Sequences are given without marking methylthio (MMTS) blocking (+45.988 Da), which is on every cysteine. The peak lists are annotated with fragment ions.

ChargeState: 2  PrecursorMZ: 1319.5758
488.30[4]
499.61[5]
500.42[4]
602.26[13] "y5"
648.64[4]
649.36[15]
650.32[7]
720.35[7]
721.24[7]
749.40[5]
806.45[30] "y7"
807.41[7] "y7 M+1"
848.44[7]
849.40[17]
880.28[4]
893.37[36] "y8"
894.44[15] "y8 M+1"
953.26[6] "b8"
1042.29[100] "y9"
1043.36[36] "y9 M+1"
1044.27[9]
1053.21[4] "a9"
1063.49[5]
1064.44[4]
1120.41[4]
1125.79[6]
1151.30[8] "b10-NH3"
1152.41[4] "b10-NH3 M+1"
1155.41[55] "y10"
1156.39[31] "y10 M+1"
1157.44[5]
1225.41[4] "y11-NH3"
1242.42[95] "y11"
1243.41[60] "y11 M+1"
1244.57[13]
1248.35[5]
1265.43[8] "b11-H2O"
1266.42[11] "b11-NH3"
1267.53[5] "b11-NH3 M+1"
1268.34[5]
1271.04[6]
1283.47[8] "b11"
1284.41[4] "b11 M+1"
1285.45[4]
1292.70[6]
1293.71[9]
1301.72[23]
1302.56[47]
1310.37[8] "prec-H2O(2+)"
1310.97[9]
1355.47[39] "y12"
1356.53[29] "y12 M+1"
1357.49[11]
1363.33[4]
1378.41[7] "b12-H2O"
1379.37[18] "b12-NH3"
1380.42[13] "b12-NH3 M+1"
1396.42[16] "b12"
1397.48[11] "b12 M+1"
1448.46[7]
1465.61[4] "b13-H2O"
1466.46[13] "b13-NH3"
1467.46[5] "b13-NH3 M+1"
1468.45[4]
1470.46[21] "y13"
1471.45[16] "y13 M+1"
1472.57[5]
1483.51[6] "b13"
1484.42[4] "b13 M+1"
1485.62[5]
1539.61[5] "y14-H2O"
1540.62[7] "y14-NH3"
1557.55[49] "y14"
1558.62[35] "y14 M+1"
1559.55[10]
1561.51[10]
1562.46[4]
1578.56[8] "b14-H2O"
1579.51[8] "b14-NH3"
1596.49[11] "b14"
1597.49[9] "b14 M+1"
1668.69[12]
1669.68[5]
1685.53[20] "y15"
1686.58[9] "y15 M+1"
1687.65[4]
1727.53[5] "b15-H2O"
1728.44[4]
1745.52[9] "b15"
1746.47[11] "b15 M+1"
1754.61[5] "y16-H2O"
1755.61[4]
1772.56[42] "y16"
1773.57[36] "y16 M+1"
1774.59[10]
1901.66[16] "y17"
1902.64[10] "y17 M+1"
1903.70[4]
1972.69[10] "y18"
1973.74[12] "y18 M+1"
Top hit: QFLQCAESQSDLSLCSGFNEAIR
Match probability: 0.99
Mods: only the fixed ones | Calculated monoisotopic mass: 2637.1332 Da | Error: +1.5 ppm | Cleavages seen: 13 of 22 | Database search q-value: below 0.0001 | Precursor neutral mass: 2637.137 Da

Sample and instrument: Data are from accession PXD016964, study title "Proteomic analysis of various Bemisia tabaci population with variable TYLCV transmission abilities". Material from Bemisia tabaci was analysed. Sample details: material: whole adult insects; medium: cotton seedlings. Protease for the digest: trypsin. Instrument used: LTQ Orbitrap Velos. The fragment scans are low resolution (about ±0.5 m/z).